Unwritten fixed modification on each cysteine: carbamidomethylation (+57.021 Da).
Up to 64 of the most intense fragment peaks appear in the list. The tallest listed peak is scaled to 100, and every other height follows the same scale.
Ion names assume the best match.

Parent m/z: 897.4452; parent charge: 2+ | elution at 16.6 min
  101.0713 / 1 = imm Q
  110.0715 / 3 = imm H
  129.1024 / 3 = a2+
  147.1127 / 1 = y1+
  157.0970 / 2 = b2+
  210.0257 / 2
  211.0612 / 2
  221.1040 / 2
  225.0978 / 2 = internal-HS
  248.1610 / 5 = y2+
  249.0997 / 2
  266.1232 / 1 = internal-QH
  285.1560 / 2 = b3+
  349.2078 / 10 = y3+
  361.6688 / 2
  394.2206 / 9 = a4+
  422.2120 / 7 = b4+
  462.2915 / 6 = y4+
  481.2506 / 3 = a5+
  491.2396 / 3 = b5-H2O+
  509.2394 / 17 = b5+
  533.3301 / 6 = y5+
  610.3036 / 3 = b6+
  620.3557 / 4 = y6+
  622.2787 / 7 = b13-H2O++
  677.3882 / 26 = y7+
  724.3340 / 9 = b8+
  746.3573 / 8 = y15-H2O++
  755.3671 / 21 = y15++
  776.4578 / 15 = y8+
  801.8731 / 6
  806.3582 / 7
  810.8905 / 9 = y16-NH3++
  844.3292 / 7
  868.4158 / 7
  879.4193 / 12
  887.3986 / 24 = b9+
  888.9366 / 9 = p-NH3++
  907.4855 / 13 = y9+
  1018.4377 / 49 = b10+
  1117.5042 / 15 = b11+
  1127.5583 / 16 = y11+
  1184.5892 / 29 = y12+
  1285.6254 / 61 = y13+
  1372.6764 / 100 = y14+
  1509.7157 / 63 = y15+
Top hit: GVQHSTGGYMVGSALTTK
Confidence: 99%
Modified residues: none; Molecular formula: C76H124N22O26S; Theoretical neutral mass: 1792.8778 Da; Mass error: -1.1 ppm; Intensity explained: 92%; Cleavages seen: 16 of 17; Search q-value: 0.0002; Residues the ladder does not order: G1-V2

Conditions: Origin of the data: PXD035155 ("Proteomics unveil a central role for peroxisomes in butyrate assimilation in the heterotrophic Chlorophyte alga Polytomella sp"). Material from Polytomella sp. SAG 198.80 was analysed. Recorded for this sample: strain: SAG 198.80; material: cells; medium: HBP medium with butyrate (1 gC/L); time: exponential growth phase. Protein digestion was performed with trypsin. Instrument of acquisition: Q Exactive HF.